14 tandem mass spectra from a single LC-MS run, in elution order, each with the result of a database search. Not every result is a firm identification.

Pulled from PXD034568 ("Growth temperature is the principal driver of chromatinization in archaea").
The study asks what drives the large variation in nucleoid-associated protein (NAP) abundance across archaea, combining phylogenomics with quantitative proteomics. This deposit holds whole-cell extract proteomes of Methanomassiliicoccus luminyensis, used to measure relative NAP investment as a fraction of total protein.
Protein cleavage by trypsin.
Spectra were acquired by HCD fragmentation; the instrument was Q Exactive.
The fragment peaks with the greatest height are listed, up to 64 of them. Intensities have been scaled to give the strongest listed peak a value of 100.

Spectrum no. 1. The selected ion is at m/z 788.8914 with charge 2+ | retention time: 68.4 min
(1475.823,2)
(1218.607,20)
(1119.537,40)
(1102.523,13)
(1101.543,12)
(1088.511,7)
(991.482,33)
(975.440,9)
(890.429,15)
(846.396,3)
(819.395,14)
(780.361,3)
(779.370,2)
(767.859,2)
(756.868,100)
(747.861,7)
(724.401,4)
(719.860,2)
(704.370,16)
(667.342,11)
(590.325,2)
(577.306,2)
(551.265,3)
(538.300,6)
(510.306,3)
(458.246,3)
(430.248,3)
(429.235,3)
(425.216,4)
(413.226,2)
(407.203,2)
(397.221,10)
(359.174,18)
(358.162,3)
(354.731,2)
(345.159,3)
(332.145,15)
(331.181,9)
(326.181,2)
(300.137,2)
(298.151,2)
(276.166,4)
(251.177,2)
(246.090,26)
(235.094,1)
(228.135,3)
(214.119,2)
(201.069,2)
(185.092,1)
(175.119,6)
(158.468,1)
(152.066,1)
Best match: no reliable match

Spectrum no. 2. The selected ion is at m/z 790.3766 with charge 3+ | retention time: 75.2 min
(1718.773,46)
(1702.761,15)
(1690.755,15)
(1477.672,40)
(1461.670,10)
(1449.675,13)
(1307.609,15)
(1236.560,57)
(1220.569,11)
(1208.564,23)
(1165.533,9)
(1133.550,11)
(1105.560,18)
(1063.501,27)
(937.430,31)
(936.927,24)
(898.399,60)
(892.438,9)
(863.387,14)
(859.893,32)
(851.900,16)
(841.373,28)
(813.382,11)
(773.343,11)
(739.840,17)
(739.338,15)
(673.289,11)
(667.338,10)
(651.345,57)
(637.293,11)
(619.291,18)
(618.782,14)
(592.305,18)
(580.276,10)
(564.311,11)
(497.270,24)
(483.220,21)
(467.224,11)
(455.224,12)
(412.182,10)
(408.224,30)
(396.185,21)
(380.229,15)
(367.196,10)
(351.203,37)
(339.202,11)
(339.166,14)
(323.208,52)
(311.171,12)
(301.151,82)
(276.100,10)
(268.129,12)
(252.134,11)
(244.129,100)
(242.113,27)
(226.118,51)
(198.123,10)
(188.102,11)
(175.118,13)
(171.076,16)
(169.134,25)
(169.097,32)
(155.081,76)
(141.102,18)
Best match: TAAGAESPQTFAAEMREAWTSR picked at isotope +1 (0.60)
Ion assignments:
b3	244.13
b4	301.15
b2-H2O	155.08
y10	1236.56
b3-H2O	226.12
b6-H2O	483.22
y11	1307.61
y10++	618.78
y1	175.12
b9	813.38
y9	1165.53

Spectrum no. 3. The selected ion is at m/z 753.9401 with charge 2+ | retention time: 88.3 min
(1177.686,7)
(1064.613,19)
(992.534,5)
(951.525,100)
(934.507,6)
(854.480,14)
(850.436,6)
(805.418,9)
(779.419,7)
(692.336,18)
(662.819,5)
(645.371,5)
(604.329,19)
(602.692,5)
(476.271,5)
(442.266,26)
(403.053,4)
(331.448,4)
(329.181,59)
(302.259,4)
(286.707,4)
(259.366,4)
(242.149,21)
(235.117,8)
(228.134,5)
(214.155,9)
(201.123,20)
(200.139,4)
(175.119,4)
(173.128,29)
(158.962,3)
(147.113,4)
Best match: TVQIIPHITNEIK picked at isotope +1 (0.99)
Elemental formula: C68H116N18O20
Ion assignments:
y8	951.53
b3	329.18
a2	173.13
b4	442.27
internal QI	242.15
b2	201.12
y5	604.33
y9	1064.61
internal PHITNE	692.34
y7	854.48
internal QI-CO	214.16
internal PH	235.12
y10	1177.69
y8-NH3	934.51
y8++	476.27
internal VQ	228.13
internal VQ-CO	200.14
y1	147.11

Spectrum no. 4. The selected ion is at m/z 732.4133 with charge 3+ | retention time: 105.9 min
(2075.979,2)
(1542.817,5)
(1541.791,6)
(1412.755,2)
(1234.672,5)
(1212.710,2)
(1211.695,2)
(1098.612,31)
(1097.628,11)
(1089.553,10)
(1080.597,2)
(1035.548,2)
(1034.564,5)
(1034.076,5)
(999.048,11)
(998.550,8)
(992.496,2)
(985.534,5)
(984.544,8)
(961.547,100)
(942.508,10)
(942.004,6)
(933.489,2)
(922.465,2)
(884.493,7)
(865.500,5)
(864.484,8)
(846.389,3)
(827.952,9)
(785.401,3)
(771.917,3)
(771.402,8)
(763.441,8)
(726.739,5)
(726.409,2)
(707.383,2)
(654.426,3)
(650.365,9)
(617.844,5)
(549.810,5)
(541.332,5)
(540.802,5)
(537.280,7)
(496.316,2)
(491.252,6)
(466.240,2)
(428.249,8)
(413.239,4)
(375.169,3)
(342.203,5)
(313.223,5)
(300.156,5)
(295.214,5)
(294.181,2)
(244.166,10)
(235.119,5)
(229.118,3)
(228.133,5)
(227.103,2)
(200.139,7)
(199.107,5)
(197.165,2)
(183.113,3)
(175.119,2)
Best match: not identified

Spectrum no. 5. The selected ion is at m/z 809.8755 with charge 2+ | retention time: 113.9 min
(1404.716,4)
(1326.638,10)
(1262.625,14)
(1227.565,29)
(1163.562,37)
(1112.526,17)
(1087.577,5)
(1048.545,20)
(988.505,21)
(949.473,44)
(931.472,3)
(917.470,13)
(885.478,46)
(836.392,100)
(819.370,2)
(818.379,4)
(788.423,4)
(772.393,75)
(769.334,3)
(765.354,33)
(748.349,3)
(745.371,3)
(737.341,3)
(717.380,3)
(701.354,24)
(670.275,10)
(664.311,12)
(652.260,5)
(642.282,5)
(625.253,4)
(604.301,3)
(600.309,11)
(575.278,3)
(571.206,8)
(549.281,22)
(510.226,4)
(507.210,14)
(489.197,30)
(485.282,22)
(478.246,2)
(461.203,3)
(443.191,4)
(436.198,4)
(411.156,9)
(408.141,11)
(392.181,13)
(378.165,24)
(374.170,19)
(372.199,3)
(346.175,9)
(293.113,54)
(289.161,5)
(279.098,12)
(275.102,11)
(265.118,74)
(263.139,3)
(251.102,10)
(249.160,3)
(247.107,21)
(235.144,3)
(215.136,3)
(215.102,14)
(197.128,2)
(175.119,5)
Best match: unknown

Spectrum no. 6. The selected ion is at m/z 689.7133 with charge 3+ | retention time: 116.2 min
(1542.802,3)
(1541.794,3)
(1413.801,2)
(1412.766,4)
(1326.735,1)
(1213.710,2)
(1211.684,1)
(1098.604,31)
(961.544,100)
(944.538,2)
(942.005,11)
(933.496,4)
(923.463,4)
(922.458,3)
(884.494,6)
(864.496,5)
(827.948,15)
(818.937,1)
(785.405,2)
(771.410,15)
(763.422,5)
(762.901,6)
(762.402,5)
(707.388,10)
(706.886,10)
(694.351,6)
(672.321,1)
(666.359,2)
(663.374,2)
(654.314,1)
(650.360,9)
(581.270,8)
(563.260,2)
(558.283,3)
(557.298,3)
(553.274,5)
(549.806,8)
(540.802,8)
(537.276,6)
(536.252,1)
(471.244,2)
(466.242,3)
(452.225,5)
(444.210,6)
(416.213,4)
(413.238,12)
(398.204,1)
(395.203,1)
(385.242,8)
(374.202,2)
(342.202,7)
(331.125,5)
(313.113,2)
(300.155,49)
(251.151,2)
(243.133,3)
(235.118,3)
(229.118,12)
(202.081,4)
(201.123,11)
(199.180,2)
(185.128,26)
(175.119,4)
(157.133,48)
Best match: not identified

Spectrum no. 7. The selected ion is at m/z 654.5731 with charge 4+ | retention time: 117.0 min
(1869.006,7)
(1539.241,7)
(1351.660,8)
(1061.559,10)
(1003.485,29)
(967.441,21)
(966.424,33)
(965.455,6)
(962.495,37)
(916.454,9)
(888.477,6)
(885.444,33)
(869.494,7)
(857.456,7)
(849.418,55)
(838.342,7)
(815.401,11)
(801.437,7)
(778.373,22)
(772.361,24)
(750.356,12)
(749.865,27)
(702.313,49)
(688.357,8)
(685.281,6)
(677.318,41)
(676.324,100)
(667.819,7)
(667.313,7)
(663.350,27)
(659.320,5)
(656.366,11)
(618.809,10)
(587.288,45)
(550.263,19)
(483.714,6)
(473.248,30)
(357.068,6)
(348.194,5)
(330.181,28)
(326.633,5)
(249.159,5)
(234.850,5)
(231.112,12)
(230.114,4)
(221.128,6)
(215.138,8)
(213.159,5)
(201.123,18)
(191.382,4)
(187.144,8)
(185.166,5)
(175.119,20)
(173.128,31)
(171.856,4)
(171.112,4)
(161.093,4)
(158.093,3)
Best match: SIVNHHISSFNDFLSTLDNPNSR picked at isotope +1 (0.99)
Elemental formula: C113H172N34O38
Ion assignments:
b12++	676.32
y6	702.31
y5	587.29
a2	173.13
y4	473.25
y9	1003.49
internal FLS-H2O	330.18
b13++	749.87
y20+++	772.36
y1	175.12
y10-NH3++	550.26
b2	201.12
y7	815.40
b11++	618.81
y8	916.45
internal TL-CO	187.14
internal TL	215.14
b12	1351.66
b6	688.36
b12-NH3++	667.82
b7	801.44
b12-H2O++	667.31
b8	888.48
y6-NH3	685.28
internal FLS	348.19
internal IV	213.16
internal IV-CO	185.17
y1-NH3	158.09

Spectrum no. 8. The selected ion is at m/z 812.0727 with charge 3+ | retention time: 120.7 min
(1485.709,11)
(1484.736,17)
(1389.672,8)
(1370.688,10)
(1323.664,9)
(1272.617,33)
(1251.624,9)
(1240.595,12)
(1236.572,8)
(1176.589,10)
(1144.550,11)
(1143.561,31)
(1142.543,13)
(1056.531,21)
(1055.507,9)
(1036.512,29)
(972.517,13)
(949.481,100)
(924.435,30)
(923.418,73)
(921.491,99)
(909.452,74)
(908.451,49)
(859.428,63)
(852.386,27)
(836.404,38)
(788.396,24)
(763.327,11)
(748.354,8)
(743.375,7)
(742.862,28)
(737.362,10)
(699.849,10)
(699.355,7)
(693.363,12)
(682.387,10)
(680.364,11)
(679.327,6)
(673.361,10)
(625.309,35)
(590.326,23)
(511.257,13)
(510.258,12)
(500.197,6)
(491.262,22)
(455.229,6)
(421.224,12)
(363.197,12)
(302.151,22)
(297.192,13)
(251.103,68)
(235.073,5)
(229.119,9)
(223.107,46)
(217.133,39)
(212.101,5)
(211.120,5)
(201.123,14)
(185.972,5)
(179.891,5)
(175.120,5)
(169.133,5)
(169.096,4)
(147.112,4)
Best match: ARGPNEPGGIPFGFLADM[Oxidation]VQSTR picked at isotope +1 (0.99)
Elemental formula: C106H165N31O33S
Ion assignments:
b10	949.48
a10	921.49
y8	923.42
y8-CH4SO	859.43
b9	836.40
b6	625.31
y9	1036.51
y13++	742.86
y7	852.39
y7-CH4SO	788.40
y5	590.33
internal PFG	302.15
y4	491.26
y13	1484.74
y9-CH4SO	972.52
y11	1240.60
y3	363.20
y6-CH4SO	673.36
y6	737.36
b12-NH3	1176.59
y12-CH4SO	1323.66
b14++	699.36
internal PGG	212.10
y1	175.12
b2-NH3	211.12

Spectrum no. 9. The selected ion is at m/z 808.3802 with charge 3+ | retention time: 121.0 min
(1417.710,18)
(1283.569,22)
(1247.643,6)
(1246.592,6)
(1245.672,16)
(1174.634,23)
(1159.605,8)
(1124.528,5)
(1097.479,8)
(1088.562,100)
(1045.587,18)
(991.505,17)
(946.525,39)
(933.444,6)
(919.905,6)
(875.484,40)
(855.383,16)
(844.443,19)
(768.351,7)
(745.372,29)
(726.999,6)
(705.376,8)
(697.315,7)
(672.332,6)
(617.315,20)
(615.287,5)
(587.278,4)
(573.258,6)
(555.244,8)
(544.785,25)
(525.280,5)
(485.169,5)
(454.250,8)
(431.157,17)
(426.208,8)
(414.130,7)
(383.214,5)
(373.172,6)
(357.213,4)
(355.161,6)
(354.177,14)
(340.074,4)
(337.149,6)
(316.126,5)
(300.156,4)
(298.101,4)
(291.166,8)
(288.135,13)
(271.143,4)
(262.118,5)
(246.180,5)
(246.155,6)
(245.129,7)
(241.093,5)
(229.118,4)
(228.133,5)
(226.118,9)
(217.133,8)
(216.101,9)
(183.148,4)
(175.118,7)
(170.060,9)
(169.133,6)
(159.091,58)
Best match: WEDALNFEGNSAPFVQYAHAR picked at isotope +1 (0.99)
Elemental formula: C110H152N30O33
Ion assignments:
y9	1088.56
immonium W	159.09
y6	745.37
y9++	544.79
y5	617.32
y7	844.44
y13	1417.71
b3	431.16
y8	991.51
a2	288.14
y4	454.25
y10	1159.61
internal PF-CO	217.13
y1	175.12
internal PF	245.13
y12-NH3++	672.33
y2	246.16
internal LN	228.13
internal NF	262.12
y3	383.21
b5	615.29
b2	316.13
a5	587.28
internal DAL	300.16

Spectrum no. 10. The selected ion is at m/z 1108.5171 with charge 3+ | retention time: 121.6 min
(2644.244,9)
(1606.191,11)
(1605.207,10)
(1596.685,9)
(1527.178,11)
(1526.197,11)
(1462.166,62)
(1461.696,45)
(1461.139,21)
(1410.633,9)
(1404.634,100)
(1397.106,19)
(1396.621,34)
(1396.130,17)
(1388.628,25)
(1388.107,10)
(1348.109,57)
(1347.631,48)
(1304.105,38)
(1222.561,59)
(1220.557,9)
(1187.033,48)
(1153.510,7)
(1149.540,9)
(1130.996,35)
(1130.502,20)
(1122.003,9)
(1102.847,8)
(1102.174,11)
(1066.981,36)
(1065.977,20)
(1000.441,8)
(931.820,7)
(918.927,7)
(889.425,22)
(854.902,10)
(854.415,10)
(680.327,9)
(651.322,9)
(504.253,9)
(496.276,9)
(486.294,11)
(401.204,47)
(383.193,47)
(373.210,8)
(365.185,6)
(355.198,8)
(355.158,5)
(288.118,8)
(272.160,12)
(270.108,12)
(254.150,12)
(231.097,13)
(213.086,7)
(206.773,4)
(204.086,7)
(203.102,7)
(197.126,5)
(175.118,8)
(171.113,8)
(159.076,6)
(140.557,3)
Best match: LGTEINSYALEMYERYPAAMETHFGGSQR picked at isotope +2 (0.99)
Elemental formula: C145H217N39O47S2
Ion assignments:
y24++	1404.63
y21++	1222.56
y20++	1187.03
y23++	1347.63
b4-H2O	383.19
b4	401.20
y22++	1304.11
y19++ 13C	1131.00
y24-NH3++ 13C	1396.62
y13	1388.63
y8	889.43
y19++	1130.50
y18++	1065.98
y24-NH3++	1396.13
internal TE	231.10
b3	272.16
internal GTE-H2O	270.11
b3-H2O	254.15
parent-NH3+++	1102.17
y15++	854.42
y11	1220.56
y19-NH3++	1122.00
b5-H2O	496.28
y6	651.32
y5	504.25
b2	171.11
y17++	1000.44
internal GTE	288.12
y1	175.12
a4	373.21
internal TE-H2O	213.09
internal TE-CO	203.10
y16++	918.93
internal GT	159.08

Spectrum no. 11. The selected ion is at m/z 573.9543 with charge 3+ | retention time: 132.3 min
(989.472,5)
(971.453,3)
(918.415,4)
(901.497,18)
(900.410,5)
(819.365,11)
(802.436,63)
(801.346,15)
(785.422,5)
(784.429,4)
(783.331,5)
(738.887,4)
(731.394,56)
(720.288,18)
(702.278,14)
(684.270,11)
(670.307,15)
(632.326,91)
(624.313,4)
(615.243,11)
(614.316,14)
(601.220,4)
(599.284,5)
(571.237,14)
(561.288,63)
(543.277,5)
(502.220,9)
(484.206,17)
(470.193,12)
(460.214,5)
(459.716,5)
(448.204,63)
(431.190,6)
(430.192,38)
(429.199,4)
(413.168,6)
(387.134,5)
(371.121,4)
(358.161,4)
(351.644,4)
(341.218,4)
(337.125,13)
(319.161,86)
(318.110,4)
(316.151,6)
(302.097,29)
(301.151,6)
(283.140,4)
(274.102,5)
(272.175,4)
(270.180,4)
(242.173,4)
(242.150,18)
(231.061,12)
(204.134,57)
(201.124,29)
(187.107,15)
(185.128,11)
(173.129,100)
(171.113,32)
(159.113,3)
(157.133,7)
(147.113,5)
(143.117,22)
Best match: unassigned

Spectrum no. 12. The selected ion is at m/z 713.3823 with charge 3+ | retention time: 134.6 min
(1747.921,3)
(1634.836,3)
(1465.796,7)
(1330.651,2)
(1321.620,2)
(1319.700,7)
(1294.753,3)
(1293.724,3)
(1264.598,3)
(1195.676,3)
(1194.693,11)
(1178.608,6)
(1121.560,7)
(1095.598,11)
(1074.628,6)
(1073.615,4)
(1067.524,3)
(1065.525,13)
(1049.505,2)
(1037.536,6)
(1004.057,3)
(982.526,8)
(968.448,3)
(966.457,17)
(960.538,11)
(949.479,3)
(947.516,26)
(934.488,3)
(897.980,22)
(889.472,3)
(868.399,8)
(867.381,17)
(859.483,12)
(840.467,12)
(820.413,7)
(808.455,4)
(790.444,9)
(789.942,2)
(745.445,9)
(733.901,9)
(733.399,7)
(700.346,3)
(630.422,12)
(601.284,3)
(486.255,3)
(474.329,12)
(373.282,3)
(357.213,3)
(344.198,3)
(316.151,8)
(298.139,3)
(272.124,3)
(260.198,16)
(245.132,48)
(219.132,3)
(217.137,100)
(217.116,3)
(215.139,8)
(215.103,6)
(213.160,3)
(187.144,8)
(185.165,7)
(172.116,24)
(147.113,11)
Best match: MLVDSLGDIVITNDGVTILK with a sodium ion in place of a proton (+21.982 Da) (unlocalised) (0.90)
Ion assignments:
a2	217.14
b2	245.13
y18++	947.52
y17++	897.98
b9	966.46
y2	260.20
b10	1065.53
y16++	840.47
y6	630.42
y4	474.33
y8	859.48
y9	960.54
y1	147.11
y7	745.45
internal DSL	316.15
internal IT	215.14
y3++	187.14
internal LV-CO	185.17
a10	1037.54
b11	1178.61
internal VD	215.10
y10	1073.62
y19++	1004.06
y3	373.28
internal LV	213.16
internal DGV	272.12
y17-NH3++	889.47
b3	344.20
internal DSL-H2O	298.14

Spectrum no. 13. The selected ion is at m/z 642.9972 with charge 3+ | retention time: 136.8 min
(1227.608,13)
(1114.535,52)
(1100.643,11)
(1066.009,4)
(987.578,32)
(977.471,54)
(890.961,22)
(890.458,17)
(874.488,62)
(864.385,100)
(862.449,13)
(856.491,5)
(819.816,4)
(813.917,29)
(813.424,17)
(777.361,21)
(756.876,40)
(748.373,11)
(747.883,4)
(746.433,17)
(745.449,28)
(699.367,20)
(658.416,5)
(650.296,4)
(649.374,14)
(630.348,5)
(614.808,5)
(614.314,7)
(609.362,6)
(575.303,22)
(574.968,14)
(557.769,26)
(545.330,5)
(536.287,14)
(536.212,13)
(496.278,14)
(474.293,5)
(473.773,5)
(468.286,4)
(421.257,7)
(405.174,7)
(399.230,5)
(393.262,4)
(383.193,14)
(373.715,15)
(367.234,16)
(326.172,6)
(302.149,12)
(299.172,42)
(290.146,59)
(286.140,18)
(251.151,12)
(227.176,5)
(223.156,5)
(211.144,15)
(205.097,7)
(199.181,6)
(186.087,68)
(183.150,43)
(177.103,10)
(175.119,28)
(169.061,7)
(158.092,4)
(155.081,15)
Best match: no confident match

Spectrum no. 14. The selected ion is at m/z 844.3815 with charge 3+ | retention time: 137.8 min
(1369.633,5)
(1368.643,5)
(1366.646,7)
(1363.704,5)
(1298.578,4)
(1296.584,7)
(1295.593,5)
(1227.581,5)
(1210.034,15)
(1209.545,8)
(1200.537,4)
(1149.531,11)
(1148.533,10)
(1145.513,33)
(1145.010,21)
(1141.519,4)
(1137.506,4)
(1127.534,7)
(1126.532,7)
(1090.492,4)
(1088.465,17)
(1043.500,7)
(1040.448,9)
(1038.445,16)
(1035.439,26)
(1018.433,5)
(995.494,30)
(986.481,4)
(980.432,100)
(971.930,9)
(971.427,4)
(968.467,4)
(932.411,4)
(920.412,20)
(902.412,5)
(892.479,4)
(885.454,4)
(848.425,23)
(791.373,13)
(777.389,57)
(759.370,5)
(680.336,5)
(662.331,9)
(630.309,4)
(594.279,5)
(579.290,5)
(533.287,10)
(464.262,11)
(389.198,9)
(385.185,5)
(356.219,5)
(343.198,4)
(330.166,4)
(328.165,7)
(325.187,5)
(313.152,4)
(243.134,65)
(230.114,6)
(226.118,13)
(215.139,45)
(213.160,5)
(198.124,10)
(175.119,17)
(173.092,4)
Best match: IEITDPSQMQAFLDEEENMLR and a sodium ion in place of a proton (+21.982 Da), position not fixed by the fragments (0.90)
Ion assignments:
b2	243.13
a2	215.14
y19++ 13C	1145.51
y8	1035.44
y19++	1145.01
y7	920.41
y18++	1088.47
y1	175.12
y6	791.37
y9 13C	1149.53
y9	1148.53
y4	533.29
y5	662.33
y20++	1209.55
y11	1366.65
b3	356.22
b5	594.28
y7-H2O	902.41
y10	1295.59
internal PSQ	313.15
y20-H2O++	1200.54